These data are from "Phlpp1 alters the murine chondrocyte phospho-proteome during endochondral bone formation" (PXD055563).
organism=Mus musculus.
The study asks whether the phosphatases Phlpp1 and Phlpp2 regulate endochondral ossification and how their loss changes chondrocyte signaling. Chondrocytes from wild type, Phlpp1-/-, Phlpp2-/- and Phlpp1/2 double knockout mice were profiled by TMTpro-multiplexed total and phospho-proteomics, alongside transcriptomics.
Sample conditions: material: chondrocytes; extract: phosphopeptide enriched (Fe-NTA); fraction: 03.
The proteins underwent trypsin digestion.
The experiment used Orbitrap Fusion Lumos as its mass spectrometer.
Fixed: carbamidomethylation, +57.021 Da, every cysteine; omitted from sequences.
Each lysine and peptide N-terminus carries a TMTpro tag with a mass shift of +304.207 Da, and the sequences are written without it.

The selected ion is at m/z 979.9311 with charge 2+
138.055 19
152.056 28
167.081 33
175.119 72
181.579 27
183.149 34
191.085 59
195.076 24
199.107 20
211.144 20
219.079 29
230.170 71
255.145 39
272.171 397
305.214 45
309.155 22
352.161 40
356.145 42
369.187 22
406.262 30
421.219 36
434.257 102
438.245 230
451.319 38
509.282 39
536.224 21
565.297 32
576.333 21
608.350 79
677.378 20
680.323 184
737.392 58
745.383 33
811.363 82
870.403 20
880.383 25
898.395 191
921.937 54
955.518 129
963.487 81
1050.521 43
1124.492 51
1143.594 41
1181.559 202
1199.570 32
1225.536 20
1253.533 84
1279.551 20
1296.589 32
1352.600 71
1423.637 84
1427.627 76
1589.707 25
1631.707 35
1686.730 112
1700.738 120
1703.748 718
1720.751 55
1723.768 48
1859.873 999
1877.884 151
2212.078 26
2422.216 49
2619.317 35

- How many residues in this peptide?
  Residues: 14.

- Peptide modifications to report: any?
  Yes, the peptide carries phosphorylation on S12.

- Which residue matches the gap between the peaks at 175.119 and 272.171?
  The observed gap, 97.052, agrees with the residue mass of proline (P), 97.053.

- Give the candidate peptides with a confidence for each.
  EMDMSPEEVAPS(ph)PR - 0.99

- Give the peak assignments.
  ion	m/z
y1	175.12
MS-CO internal	191.09
MS internal	219.08
y2-NH3	255.15
y2	272.17
tag ion	305.21
PEE internal	356.15
a1	406.26
b1	434.26
y4-H3PO4	438.25
y5-H3PO4	509.28
y4	536.22
b2	565.30
y6-H3PO4	608.35
b3	680.32
y7-H3PO4	737.39
b4	811.36
a5	870.40
b5-H2O	880.38
b5	898.40
y9-H3PO4	963.49
y10-H3PO4	1050.52
b7	1124.49
y11-H3PO4	1181.56
a8	1225.54
b8	1253.53
y12-H3PO4	1296.59
b9	1352.60
b10	1423.64
y13-H3PO4	1427.63
b12-H3PO4	1589.71

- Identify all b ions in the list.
  b1, b2, b3, b4, b5, b7, b8, b9 and b10.

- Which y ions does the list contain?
  y1, y2 and y4.

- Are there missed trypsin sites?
  No site was missed.

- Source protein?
  E3 ubiquitin-protein ligase TRIM32 (Trim32, Q8CH72), residues 326 to 339.